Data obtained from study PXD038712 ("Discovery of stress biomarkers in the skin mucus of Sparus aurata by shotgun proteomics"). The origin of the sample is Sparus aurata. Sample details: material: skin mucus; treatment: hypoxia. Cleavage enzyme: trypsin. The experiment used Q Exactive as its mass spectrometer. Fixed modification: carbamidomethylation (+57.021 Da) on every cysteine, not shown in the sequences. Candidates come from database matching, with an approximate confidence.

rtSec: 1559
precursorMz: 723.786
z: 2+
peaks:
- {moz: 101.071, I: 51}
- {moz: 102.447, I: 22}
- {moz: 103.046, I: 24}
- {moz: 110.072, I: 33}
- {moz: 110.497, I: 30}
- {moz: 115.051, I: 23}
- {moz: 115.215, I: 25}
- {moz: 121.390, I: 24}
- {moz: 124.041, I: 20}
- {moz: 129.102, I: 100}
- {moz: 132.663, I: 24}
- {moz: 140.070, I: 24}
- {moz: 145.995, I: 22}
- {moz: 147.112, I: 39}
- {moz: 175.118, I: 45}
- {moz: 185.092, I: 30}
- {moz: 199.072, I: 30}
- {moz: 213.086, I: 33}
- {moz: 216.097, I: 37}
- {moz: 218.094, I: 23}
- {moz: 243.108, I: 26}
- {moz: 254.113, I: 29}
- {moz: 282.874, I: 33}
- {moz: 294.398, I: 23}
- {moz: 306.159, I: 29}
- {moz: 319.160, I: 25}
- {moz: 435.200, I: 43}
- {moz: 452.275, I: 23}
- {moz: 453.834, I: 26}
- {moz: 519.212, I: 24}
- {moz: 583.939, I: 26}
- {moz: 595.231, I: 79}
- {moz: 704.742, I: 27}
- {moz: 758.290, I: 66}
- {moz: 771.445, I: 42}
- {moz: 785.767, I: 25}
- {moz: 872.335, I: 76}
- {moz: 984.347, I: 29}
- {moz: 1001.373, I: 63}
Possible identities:
  ETSQENYCEMR (firm)
Mods: only the fixed ones; Elemental formula: C56H87N17O24S2; Share of listed intensity explained: 38%; Taxon: Sparus aurata; Precursor neutral mass: 1445.557 Da
Annotated peaks: 175.118 -> y1; 306.159 -> y2; 435.200 -> y3; 595.231 -> y4; 758.290 -> y5; 872.335 -> y6; 1001.373 -> y7; 984.347 -> y7-NH3; 213.086 -> b2-H2O; 101.071 -> immonium Q